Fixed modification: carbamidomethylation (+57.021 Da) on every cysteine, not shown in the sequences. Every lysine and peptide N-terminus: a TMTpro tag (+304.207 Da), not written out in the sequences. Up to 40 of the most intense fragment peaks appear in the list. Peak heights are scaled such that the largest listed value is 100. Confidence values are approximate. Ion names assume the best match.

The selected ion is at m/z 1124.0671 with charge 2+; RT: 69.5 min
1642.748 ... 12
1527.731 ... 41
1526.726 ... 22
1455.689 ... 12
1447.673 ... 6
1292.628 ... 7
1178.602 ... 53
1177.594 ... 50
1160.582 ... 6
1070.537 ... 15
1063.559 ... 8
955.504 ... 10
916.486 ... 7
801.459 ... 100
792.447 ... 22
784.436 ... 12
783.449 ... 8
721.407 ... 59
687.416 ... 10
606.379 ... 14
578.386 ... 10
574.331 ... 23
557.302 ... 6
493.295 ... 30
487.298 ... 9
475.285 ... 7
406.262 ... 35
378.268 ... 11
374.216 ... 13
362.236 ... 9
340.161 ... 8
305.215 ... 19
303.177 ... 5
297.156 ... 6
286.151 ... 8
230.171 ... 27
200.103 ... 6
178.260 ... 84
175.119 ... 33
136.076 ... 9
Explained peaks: 175.119: y1 +R, 303.177: y2 +Q, 374.216: y3 +A, 487.298: y4 +L, 574.331: y5 +S, 687.416: y6 +I, 801.459: y7 +N, 916.486: y8 +D, 1063.559: y9 +F, 1177.594: y10 +N, 1292.628: y11 +D, 1455.689: y12 +Y, 1526.726: y13 +A, 406.262: b1 +T, 493.295: b2 +S, 606.379: b3 +I, 721.407: b4 +D, 792.447: b5 +A, 955.504: b6 +Y, 1070.537: b7 +D, 286.151: y2-NH3, 557.302: y5-NH3, 783.449: y7-H2O, 784.436: y7-NH3, 1160.582: y10-NH3, 475.285: b2-H2O, 378.268: a1, 578.386: a3, 200.103: int. AQ, 136.076: Y immonium, 305.215: tag ion, 1178.602: y10 M+1
Call: TSIDAYDNFDNISLAQR - 0.99
Modified residues: only the fixed ones | Formula: C91[13C]7H152N24[15N]2O34 | Calculated mass: 2246.1140 Da | Error: +2.5 ppm | Order taken from the database: none

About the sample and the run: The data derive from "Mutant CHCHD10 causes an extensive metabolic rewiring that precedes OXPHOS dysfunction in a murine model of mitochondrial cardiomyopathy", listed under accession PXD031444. Species sampled: Mus musculus. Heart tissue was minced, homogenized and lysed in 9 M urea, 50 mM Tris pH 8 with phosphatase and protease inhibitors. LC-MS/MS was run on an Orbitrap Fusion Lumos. Recorded for this sample: material: heart. Digestion: trypsin. Which instrument and fragmentation? Orbitrap Fusion Lumos and HCD.